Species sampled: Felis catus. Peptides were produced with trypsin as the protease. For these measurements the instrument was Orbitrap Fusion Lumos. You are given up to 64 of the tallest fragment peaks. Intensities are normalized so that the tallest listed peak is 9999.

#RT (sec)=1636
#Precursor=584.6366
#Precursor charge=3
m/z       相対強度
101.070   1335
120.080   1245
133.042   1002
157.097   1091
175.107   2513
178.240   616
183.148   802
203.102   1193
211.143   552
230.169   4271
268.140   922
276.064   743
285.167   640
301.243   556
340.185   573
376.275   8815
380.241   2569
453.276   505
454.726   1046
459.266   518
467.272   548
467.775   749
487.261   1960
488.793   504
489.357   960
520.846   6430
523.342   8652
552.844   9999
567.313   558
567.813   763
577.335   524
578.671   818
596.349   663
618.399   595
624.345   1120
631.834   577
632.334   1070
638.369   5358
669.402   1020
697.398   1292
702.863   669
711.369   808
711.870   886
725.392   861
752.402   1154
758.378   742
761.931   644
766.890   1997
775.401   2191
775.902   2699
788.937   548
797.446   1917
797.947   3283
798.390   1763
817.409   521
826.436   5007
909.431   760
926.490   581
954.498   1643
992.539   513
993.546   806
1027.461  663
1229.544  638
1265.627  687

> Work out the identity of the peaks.
376.275 y1 +K[TMT6plex]; 523.342 y2 +F; 638.369 y3 +D; 798.390 y4 +C[Carbamidomethyl]; 1265.627 y8; 711.369 y9^2+ +R; 775.401 y10^2+ +Q; 203.102 b2 +TT; 487.261 b4 +QR; 697.398 b6 +PL; 826.436 b7 +E; 954.498 b8 +Q; 1229.544 b10 +C[Carbamidomethyl]D; 909.431 y5-NH3; 454.726 y5-H2O^2+; 702.863 y9-NH3^2+; 766.890 y10-NH3^2+; 817.409 y11-NH3^2+; 175.107 a2; 459.266 a4; 669.402 a6; 183.148 int PL-CO; 211.143 int PL; 276.064 int C[Carbamidomethyl]D; 285.167 int QR; 340.185 int PLE; 101.070 imm Q; 120.080 imm F; 133.042 imm C(cam); 230.169 intact tag; 711.870 y9^2+ isotope; 775.902 y10^2+ isotope

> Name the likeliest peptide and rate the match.
TTQRPLEQC[Carbamidomethyl]DFK[TMT6plex] (almost certain, 99%)